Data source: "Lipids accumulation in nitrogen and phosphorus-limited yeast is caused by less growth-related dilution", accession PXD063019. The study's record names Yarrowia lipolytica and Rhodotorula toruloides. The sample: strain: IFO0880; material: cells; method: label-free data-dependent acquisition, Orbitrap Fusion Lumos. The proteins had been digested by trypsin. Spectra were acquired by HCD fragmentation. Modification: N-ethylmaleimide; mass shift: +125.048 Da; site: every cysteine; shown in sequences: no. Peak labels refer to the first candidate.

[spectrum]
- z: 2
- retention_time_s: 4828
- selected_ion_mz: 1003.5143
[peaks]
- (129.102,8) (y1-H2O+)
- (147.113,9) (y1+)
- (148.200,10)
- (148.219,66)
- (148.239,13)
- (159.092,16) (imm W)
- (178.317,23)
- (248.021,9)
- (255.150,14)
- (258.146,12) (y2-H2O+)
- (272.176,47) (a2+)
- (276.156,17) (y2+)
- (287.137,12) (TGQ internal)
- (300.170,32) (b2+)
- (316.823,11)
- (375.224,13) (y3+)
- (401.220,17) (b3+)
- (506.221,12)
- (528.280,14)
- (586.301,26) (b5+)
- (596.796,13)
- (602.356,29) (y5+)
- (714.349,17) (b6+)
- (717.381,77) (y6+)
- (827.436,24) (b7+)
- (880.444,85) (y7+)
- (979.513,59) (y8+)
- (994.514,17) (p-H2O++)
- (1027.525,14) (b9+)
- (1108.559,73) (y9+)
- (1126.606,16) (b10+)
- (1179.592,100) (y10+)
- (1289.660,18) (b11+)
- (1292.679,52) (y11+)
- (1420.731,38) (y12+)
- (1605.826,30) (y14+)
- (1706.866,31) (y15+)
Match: WLTGQQLAEVYN(+0.98)NLVEK
Estimated probability: 95%
Modifications: deamidation on N12 | Cleavages seen: 13 of 16 | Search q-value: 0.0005 | Neutral mass: 2005.014 Da